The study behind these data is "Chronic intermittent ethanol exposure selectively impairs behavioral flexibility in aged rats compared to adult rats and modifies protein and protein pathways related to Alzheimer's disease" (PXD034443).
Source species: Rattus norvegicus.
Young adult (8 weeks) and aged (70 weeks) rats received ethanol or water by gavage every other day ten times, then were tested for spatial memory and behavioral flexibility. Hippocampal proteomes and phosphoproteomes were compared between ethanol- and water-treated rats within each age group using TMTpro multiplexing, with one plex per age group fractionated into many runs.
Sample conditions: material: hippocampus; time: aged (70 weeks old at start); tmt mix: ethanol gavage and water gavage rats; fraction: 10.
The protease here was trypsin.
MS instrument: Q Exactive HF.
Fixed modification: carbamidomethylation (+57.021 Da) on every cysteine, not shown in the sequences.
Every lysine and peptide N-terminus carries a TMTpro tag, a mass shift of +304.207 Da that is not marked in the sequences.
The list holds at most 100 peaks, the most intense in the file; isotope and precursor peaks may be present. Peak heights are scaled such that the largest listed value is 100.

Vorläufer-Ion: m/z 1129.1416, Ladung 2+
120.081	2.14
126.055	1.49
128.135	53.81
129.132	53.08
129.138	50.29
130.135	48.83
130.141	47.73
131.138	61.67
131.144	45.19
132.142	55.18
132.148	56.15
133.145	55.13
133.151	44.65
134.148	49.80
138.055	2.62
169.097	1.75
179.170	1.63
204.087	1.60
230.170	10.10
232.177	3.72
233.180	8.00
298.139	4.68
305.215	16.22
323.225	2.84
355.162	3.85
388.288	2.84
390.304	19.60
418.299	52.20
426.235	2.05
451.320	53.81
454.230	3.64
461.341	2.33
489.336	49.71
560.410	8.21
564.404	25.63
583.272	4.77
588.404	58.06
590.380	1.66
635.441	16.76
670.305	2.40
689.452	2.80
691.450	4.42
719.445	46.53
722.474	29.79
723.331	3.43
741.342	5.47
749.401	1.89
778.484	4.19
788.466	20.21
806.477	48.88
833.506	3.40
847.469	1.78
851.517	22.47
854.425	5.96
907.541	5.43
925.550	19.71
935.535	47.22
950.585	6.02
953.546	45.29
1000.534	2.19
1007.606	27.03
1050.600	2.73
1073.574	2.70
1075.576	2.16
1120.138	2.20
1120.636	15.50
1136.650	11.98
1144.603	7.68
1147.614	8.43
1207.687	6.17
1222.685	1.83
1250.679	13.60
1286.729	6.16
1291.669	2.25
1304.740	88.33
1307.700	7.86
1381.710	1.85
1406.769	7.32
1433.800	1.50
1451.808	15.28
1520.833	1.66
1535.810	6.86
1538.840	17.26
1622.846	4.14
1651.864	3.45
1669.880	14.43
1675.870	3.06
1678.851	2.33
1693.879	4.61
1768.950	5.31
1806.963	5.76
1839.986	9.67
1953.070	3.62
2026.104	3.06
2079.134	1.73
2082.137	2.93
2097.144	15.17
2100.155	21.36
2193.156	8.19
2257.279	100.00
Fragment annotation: [(120.081, "imm. F"), (128.135, "reporter ion"), (129.132, "reporter ion"), (129.138, "reporter ion"), (130.135, "reporter ion"), (130.141, "reporter ion"), (131.138, "reporter ion"), (131.144, "reporter ion"), (132.142, "reporter ion"), (132.148, "reporter ion"), (133.145, "reporter ion"), (133.151, "reporter ion"), (134.148, "reporter ion"), (169.097, "internal PA"), (298.139, "internal PAE"), (305.215, "whole tag"), (355.162, "internal PAEG"), (390.304, "a1"), (418.299, "b1"), (451.320, "y1"), (454.230, "internal PAEGV"), (461.341, "a2"), (489.336, "b2"), (560.410, "a3"), (564.404, "y2"), (583.272, "internal PAEGVE"), (588.404, "b3"), (635.441, "y3"), (691.450, "a4"), (719.445, "b4"), (722.474, "y4"), (778.484, "a5"), (788.466, "b5-H2O"), (806.477, "b5"), (833.506, "y5-H2O"), (851.517, "y5"), (925.550, "a6"), (935.535, "b6-H2O"), (950.585, "y6"), (953.546, "b6"), (1007.606, "y7"), (1050.600, "b7"), (1120.138, "prec-H2O++"), (1120.636, "prec-NH3++"), (1136.650, "y8"), (1207.687, "y9"), (1222.685, "a9"), (1250.679, "b9"), (1286.729, "y10-H2O"), (1304.740, "y10"), (1307.700, "b10"), (1406.769, "b11"), (1433.800, "y11-H2O"), (1451.808, "y11"), (1520.833, "y12-H2O"), (1535.810, "b12"), (1538.840, "y12"), (1622.846, "b13"), (1651.864, "y13-H2O"), (1669.880, "y13"), (1675.870, "b14-H2O"), (1693.879, "b14"), (1768.950, "y14"), (1806.963, "b15"), (1839.986, "y15"), (2257.279, "prec")]
First choice: IAVMSFPAEGVESAIK
ID confidence: 99%
Modifications: only the fixed ones | Chemical formula: C90[13C]14H171N19[15N]4O29S | Monoisotopic mass: 2256.2685 Da | Error: +0.1 ppm | Explained intensity: 91% | Bonds covered: 15 of 15 | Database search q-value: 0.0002 | Protein match: Cyclin-G-associated kinase (Gak, P97874) | Organism: Rattus norvegicus | Measured neutral mass: 2256.269 Da